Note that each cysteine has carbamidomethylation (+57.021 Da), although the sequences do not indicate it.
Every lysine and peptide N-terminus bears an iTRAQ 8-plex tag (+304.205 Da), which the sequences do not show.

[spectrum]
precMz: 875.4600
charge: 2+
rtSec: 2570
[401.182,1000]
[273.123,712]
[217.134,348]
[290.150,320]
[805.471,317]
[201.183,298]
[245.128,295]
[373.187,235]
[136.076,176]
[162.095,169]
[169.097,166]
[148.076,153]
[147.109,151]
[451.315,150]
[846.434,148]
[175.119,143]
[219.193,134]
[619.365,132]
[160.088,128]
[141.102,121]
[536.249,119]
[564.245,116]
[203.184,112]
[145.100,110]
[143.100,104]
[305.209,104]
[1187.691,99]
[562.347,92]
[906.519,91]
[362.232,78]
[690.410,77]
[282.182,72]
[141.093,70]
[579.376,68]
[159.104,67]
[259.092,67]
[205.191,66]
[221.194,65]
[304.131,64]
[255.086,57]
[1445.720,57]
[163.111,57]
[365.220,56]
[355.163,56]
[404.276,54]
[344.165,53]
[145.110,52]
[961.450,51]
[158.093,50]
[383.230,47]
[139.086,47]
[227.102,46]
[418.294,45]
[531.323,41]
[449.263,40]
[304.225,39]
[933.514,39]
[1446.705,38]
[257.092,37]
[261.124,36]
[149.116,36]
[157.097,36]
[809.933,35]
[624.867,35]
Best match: GSIQVDGEELVSGR 90%
Precursor error: -9.0 ppm
Matched intensity: 10%
From protein: Basement membrane-specific heparan sulfate proteoglycan core protein (HSPG2, P98160)
Location: 4305-4318
Fragment annotation:
y1	175.119
y5	531.323
y8	846.434
y9	961.450
b1	362.232
b2	449.263
b3	562.347
b4	690.410
y1-NH3	158.093
cleaved tag	305.209

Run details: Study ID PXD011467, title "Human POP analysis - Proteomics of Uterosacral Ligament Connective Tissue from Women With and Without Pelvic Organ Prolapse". The sample derives from Homo sapiens. Sample conditions: material: uterosacral ligament connective tissue. The peptides come from proteins digested with trypsin. Acquisition instrument: Q Exactive.